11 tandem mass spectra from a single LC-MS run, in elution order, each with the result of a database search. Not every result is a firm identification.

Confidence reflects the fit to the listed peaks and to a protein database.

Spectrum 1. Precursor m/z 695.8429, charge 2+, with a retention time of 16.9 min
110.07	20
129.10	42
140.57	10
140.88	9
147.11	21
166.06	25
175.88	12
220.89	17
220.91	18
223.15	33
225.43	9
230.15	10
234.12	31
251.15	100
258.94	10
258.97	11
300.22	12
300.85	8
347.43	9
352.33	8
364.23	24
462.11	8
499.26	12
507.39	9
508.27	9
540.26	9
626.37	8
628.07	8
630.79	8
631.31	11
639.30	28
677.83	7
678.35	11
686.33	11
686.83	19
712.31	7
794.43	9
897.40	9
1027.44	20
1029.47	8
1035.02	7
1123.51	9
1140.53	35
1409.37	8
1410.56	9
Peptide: LHLNQNGDHNTK - confident
Intensity explained: 54%
Residues the ladder does not order: N4-D8, N10-T11
Annotated peaks: 110.07 -> H immonium, 129.10 -> y1-H2O, 147.11 -> y1, 223.15 -> a2, 230.15 -> y2-H2O, 251.15 -> b2, 364.23 -> b3, 499.26 -> y4, 630.79 -> y11-NH3++, 639.30 -> y11++, 686.83 -> prec-H2O++, 1027.44 -> y9, 1029.47 -> b9, 1123.51 -> y10-NH3, 1140.53 -> y10

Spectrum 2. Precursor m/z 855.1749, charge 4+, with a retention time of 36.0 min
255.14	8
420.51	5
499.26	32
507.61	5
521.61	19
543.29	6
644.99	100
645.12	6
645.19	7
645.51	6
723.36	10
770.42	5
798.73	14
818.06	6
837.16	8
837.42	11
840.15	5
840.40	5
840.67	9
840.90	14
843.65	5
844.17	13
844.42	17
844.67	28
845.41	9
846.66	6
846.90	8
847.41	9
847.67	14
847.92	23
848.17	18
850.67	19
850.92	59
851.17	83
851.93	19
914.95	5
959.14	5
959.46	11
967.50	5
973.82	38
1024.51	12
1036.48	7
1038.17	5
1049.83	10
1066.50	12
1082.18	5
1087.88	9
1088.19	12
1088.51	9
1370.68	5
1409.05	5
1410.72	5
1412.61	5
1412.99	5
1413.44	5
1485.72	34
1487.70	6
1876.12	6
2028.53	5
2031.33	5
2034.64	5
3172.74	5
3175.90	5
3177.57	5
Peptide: RVQDLSAGGQGSLTDSGPERRPEGPGAQAPSSPR - fairly confident
Intensity explained: 58%
Residues the ladder does not order: V2-D4, L5-A7, Q10-T14, S16-E19, P22-E23, P25-A29, P30-R34
Annotated peaks: 255.14 -> y2-NH3, 499.26 -> b4, 521.61 -> y15+++, 543.29 -> y5, 644.99 -> y19+++, 723.36 -> b21+++, 770.42 -> b7, 798.73 -> b23+++, 837.42 -> y16-H2O++, 845.41 -> y25+++, 850.67 -> prec-H2O++++, 850.92 -> prec-NH3++++, 851.17 -> prec-NH3++++ isotope, 914.95 -> y18-NH3++, 959.14 -> b29+++, 967.50 -> y10, 973.82 -> y30+++, 1024.51 -> y11, 1066.50 -> y21-NH3++, 1087.88 -> y33+++, 1370.68 -> b14, 1485.72 -> b15

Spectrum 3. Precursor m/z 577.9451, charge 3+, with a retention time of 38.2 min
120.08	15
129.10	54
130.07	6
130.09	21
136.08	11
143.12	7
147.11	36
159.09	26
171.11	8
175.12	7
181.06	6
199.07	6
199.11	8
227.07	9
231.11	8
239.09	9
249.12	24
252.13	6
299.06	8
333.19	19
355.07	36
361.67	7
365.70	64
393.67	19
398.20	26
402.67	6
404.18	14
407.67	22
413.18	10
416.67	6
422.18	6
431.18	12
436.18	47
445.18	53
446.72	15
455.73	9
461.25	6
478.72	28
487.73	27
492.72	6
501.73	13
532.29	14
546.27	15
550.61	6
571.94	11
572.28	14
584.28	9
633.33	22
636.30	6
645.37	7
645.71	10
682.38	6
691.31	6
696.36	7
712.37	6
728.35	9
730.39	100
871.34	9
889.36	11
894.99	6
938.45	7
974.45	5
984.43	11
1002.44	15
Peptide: EFM[Oxidation]DRHGIPTAQWK - confident
Intensity explained: 69%
Residues the ladder does not order: E1-F2, M3-H6
Annotated peaks: 120.08 -> F immonium, 129.10 -> y1-H2O, 130.09 -> y1-NH3, 143.12 -> int. GI-CO, 147.11 -> y1, 159.09 -> W immonium, 171.11 -> int. GI, 199.11 -> int. PT, 249.12 -> a2, 333.19 -> y2, 365.70 -> y6++, 398.20 -> int. PTAQ, 407.67 -> b6-H2O++, 416.67 -> b6++, 436.18 -> b7-H2O++, 445.18 -> b7++, 461.25 -> y3, 492.72 -> b8-H2O++, 501.73 -> b8++, 532.29 -> y4, 571.94 -> prec-H2O+++, 572.28 -> prec-NH3+++, 584.28 -> int. PTAQW, 633.33 -> y5, 636.30 -> b11++, 691.31 -> b12-H2O++, 696.36 -> y12-CH4SO++, 712.37 -> y6-H2O, 728.35 -> y12++, 730.39 -> y6, 889.36 -> b7, 938.45 -> b8-CH4SO, 974.45 -> a8, 984.43 -> b8-H2O, 1002.44 -> b8

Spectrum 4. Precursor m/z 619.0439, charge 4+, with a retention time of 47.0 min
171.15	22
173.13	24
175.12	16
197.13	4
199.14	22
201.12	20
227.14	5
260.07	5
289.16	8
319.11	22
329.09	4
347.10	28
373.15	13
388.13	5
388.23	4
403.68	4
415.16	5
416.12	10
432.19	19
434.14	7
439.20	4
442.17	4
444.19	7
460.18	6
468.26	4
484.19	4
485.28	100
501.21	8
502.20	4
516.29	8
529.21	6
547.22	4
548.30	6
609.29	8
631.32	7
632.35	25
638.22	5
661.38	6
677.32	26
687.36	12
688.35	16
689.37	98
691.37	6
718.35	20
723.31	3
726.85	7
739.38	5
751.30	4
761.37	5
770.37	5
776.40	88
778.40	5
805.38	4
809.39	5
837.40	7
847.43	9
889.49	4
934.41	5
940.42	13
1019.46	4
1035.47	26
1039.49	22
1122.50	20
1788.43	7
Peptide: TTQWHRPSLMDVSSESDNNIR - fairly confident
Intensity explained: 12%
Residues the ladder does not order: T1-D11, S14-E15, N18-I20
Annotated peaks: 175.12 -> y1, 516.29 -> y4, 631.32 -> y5, 677.32 -> b11++, 718.35 -> y6, 726.85 -> b12++, 761.37 -> b13-H2O++, 770.37 -> b13++, 805.38 -> b14-NH3++, 934.41 -> y8

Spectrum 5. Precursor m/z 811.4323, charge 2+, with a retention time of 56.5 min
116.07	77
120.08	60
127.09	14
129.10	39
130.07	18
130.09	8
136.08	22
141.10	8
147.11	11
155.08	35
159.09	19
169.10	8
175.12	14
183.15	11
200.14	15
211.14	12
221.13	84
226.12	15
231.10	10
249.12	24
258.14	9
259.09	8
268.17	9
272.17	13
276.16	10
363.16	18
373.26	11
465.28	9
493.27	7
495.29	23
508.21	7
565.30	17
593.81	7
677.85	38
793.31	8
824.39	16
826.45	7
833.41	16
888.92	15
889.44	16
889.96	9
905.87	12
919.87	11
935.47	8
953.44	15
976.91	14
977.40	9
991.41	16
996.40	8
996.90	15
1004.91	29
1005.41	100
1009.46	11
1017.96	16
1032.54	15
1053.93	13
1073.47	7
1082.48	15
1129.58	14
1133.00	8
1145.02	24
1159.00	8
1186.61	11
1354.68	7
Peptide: GPLPAGPPPEDVPGPPK - confident
Intensity explained: 23%
Residues the ladder does not order: G1-P2, P4-A5, P9-V12, P13-P16
Annotated peaks: 127.09 -> a2, 129.10 -> y1-H2O, 130.09 -> y1-NH3, 147.11 -> y1, 155.08 -> b2, 268.17 -> b3, 465.28 -> a6, 493.27 -> b6, 495.29 -> y5, 565.30 -> y11++, 593.81 -> y12++, 677.85 -> y14++, 935.47 -> y9, 1032.54 -> y10, 1129.58 -> y11, 1186.61 -> y12, 1354.68 -> y14

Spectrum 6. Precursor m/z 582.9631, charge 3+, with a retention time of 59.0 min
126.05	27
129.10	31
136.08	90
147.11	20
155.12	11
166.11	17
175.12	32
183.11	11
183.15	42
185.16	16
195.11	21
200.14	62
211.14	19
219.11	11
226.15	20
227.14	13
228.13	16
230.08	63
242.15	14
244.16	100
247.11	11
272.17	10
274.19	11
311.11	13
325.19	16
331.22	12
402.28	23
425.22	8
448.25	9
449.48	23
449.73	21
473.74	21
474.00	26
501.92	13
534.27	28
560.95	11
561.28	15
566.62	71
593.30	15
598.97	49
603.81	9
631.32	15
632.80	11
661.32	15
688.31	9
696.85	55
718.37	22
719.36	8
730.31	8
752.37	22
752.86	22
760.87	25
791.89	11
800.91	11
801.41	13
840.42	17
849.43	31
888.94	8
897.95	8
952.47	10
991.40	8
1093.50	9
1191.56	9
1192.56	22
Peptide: [Acetyl]-ALQADFDRAAEDVRK - fairly confident
Intensity explained: 17%
Residues the ladder does not order: A1-L2, F6-D12, V13-R14
Annotated peaks: 129.10 -> y1-H2O, 147.11 -> y1, 227.14 -> b2, 402.28 -> y3, 603.81 -> y10++, 661.32 -> y11++, 696.85 -> y12++, 752.37 -> y13-NH3++, 752.86 -> y13-NH3++ isotope, 760.87 -> y13++, 791.89 -> b14-H2O++

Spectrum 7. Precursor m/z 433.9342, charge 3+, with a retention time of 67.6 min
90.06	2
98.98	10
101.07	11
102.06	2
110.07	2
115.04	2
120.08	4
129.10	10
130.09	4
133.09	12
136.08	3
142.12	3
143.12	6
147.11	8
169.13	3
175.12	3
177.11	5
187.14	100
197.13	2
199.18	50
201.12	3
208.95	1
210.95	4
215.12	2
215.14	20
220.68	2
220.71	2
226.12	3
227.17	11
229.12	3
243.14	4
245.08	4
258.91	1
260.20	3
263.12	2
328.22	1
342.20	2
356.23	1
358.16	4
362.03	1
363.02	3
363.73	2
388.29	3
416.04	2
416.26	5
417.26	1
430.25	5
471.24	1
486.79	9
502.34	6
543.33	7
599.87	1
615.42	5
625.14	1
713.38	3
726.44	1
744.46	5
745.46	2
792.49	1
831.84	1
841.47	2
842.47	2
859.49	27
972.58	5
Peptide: TLLIDELNKLK - confident
Intensity explained: 75%
Residues the ladder does not order: none
Annotated peaks: 102.06 -> E immonium, 129.10 -> y1-H2O, 130.09 -> y1-NH3, 147.11 -> y1, 187.14 -> a2, 197.13 -> b2-H2O, 199.18 -> int. LL-CO, 201.12 -> int. ID-CO, 215.14 -> b2, 227.17 -> int. LL, 229.12 -> int. ID, 243.14 -> int. NK, 245.08 -> int. DE, 260.20 -> y2, 328.22 -> b3, 342.20 -> int. LID, 356.23 -> int. LNK, 358.16 -> int. IDE, 363.73 -> y6-H2O++, 388.29 -> y3, 430.25 -> y7++, 471.24 -> int. LIDE, 486.79 -> y8++, 502.34 -> y4, 543.33 -> y9++, 599.87 -> y10++, 615.42 -> y5, 726.44 -> y6-H2O, 744.46 -> y6, 841.47 -> y7-H2O, 842.47 -> y7-NH3, 859.49 -> y7, 972.58 -> y8

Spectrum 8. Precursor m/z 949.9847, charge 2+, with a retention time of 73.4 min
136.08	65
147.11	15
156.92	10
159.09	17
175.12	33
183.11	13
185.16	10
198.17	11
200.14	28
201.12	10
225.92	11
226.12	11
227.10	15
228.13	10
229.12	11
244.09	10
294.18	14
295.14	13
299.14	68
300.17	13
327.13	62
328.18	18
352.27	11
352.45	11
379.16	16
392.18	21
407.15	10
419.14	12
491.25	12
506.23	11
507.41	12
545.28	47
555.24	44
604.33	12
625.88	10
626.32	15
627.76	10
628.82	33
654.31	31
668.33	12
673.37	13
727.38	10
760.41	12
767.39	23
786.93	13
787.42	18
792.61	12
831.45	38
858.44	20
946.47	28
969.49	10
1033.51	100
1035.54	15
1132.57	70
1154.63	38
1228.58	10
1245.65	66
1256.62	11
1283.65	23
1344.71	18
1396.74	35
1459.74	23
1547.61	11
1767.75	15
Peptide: YYLDVLVSDASKPSWR - confident
Intensity explained: 59%
Residues the ladder does not order: P13-W15
Annotated peaks: 136.08 -> Y immonium, 159.09 -> W immonium, 175.12 -> y1, 201.12 -> int. LD-CO, 229.12 -> int. LD, 299.14 -> a2, 327.13 -> b2, 328.18 -> int. LDV, 392.18 -> int. YLD, 491.25 -> int. YLDV, 545.28 -> y4, 555.24 -> b4, 654.31 -> b5, 673.37 -> y5, 760.41 -> y6, 767.39 -> b6, 786.93 -> y14++, 831.45 -> y7, 946.47 -> y8, 1033.51 -> y9, 1132.57 -> y10, 1245.65 -> y11, 1344.71 -> y12, 1459.74 -> y13

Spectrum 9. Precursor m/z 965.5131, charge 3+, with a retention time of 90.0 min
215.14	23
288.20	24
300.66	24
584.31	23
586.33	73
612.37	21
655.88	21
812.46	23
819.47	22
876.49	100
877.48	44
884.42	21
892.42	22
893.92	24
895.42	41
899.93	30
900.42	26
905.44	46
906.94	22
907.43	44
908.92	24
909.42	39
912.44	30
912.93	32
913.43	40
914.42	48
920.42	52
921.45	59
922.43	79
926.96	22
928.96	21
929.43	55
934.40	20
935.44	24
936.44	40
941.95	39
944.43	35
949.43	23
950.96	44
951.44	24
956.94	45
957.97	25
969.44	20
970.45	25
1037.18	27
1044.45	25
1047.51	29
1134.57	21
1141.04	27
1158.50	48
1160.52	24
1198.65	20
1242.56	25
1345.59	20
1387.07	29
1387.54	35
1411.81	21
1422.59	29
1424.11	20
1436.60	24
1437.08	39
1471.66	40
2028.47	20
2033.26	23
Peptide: KQEIIKVTEQLIEAINNGDFEAYTK - fairly confident
Intensity explained: 9%
Residues the ladder does not order: K1-I5, K6-L11, E13-A14, N17-K25
Annotated peaks: 612.37 -> b5, 655.88 -> b11++, 812.46 -> b14++, 969.44 -> y17-NH3++, 1044.45 -> y9, 1158.50 -> y10, 1471.66 -> y13

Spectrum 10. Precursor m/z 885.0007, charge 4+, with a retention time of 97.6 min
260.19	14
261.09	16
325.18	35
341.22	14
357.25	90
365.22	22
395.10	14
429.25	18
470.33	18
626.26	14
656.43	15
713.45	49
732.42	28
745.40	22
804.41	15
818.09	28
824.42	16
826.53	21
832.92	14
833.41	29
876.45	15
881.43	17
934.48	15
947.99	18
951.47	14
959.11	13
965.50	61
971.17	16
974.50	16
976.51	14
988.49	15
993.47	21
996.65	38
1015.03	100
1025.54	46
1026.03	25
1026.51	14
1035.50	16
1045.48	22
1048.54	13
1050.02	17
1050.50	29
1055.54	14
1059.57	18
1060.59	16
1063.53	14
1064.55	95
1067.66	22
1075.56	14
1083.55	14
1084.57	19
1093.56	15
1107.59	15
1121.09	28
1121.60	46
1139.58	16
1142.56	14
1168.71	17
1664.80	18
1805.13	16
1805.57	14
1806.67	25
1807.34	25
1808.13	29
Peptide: FENIHTNNKPGLLGEPPAVVLQTALGIGSVLPLK - fairly confident
Intensity explained: 47%
Residues the ladder does not order: F1-E15, P17-A18, L25-G26, S29-V30, L33-K34
Annotated peaks: 260.19 -> y2, 341.22 -> int. VLQ, 357.25 -> y3, 365.22 -> int. PPAV, 470.33 -> y4, 656.43 -> y6, 713.45 -> y7, 824.42 -> b15-NH3++, 826.53 -> y8, 832.92 -> b15++, 881.43 -> b16++, 965.50 -> b18++, 996.65 -> y10, 1015.03 -> b19++, 1055.54 -> b20-H2O++, 1064.55 -> b20++, 1067.66 -> y11, 1121.09 -> b21++, 1121.60 -> b21++ isotope, 1168.71 -> y12, 1664.80 -> b15

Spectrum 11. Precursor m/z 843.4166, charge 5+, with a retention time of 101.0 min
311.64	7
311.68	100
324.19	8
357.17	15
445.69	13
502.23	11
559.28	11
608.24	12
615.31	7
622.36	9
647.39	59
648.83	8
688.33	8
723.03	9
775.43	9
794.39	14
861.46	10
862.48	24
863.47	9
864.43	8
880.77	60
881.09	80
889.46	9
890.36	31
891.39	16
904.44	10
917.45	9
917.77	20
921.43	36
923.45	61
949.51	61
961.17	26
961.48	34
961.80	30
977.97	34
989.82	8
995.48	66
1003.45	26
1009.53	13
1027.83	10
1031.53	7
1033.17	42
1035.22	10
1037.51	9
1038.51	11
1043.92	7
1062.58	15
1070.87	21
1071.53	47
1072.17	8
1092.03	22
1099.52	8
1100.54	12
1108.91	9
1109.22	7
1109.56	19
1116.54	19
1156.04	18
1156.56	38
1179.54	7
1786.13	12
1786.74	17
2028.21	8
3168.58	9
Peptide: AYMQNPNAIILCIQDGSVDAERSIVTDLVSQMDPHGRR - tentative
Annotated peaks: 311.68 -> y5++, 357.17 -> int. IQD, 608.24 -> b5, 622.36 -> y5, 723.03 -> y19+++, 794.39 -> y21+++, 880.77 -> y24+++, 923.45 -> y25+++, 995.48 -> y27+++, 1003.45 -> b9, 1033.17 -> y28+++, 1070.87 -> y29+++, 1099.52 -> b10-NH3, 1116.54 -> b10

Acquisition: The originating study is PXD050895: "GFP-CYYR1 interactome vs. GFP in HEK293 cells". Sample from Homo sapiens. Experimental condition: strain: HEK293; material: cell lysate; extract: GFP-Trap affinity pull-down. The proteins had been digested by trypsin. Mass spectrometer Q Exactive HF-X, fragmentation HCD.